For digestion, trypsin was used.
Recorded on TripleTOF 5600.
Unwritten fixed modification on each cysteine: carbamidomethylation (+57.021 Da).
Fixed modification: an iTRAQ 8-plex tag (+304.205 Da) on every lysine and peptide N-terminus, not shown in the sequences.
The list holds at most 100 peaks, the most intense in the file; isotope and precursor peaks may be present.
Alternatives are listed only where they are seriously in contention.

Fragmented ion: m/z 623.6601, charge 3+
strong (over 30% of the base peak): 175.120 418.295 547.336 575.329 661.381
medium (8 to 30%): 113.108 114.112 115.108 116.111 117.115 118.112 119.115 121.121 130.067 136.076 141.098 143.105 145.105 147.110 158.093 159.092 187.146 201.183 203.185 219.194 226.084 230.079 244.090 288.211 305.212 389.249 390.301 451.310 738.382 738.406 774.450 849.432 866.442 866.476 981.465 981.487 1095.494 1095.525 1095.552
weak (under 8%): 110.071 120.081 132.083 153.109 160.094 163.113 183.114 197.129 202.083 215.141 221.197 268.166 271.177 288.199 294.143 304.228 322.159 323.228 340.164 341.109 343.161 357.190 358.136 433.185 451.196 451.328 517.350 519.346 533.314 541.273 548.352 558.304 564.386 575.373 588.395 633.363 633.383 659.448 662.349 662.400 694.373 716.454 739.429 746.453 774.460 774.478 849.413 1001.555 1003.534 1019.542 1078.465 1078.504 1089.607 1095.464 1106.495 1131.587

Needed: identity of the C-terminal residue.
Residue: arginine (R).

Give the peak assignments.
* 175.120 = y1
* 288.199 = y2
* 389.249 = y3
* 575.329 = y4
* 738.382 = y5
* 866.442 = y6
* 981.487 = y7
* 1095.525 = y8
* 418.295 = b1
* 547.336 = b2
* 661.381 = b3
* 774.460 = b4
* 1003.534 = b6
* 1131.587 = b7
* 158.093 = y1-NH3
* 271.177 = y2-NH3
* 558.304 = y4-NH3
* 849.432 = y6-NH3
* 1078.504 = y8-NH3
* 390.301 = a1
* 519.346 = a2
* 633.383 = a3
* 202.083 = ND-CO internal
* 230.079 = ND internal
* 244.090 = EN internal
* 343.161 = IND internal
* 358.136 = NDQ internal
* 433.185 = YWT-H2O internal
* 451.196 = YWT internal
* 136.076 = imm Y
* 159.092 = imm W
* 305.212 = cleaved tag
* 113.108 = tag reporter
* 114.112 = tag reporter
* 115.108 = tag reporter
* 116.111 = tag reporter
* 117.115 = tag reporter
* 118.112 = tag reporter
* 119.115 = tag reporter
* 121.121 = tag reporter
* 160.094 = imm W isotope

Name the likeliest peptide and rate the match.
IENINDQYWTLR
How sure: 99%

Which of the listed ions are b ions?
b1, b2, b3, b4, b6 and b7.

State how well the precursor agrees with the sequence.
That is an error of -8.0 ppm, since the calculated m/z is 623.6651.

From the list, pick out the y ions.
y1, y2, y3, y4, y5, y6, y7 and y8.

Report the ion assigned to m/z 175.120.
Peak m/z 175.120 -> y1: the last residue (R), charge 1+.